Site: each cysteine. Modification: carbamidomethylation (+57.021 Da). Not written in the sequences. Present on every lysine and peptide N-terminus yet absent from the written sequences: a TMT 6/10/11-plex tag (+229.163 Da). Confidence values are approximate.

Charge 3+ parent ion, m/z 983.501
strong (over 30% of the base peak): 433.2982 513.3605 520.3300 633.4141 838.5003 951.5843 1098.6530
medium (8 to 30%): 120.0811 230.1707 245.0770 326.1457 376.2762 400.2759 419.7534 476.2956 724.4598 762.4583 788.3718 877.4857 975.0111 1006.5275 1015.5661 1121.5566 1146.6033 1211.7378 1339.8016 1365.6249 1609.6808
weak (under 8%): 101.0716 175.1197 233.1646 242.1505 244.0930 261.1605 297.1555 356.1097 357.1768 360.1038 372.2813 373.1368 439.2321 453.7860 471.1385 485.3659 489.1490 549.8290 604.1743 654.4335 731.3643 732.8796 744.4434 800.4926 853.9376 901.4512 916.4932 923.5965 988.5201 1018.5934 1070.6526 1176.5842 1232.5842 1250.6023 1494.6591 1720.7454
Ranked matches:
1. GIIPNNLFLQDEDEDEDELSGK (0.99)
Calculated monoisotopic mass: 2947.4704 Da
Backbone bonds with an ion: 19 of 21
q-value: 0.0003
Source protein: Wolframin ER transmembrane glycoprotein (Wfs1, E9PT53)
Organism: Rattus norvegicus
Precursor neutral mass: 2947.481 Da
Residues whose order the peaks leave open: G1-I2, P4-N5
Fragment ions: 101.0716 Q immonium, 120.0811 F immonium, 230.1707 cleaved tag, 233.1646 internal-LF-CO, 242.1505 internal-LQ, 244.0930 internal-QD, 245.0770 internal-DE, 261.1605 internal-LF, 326.1457 internal-PNN, 357.1768 internal-LQD, 360.1038 internal-DED, 372.2813 a2, 373.1368 internal-QDE, 376.2762 y1, 400.2759 b2, 433.2982 y2, 439.2321 internal-IPNN, 485.3659 a3, 489.1490 internal-DEDE, 513.3605 b3, 520.3300 y3, 633.4141 y4, 724.4598 b5, 744.4434 y5-H2O, 762.4583 y5, 838.5003 b6, 877.4857 y6, 951.5843 b7, 988.5201 y7-H2O, 1006.5275 y7, 1070.6526 a8, 1098.6530 b8, 1121.5566 y8, 1211.7378 b9, 1232.5842 y9-H2O, 1250.6023 y9, 1339.8016 b10, 1365.6249 y10, 1494.6591 y11, 1609.6808 y12

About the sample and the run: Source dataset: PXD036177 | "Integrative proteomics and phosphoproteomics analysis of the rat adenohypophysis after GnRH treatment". Biological source: Rattus norvegicus. Recorded for this sample: material: adenohypophysis; multiplexed conditions: negative control and GnRH (gonadorelin) treated. The protease used was trypsin. Instrument used: Q Exactive HF. Fragmentation used: HCD.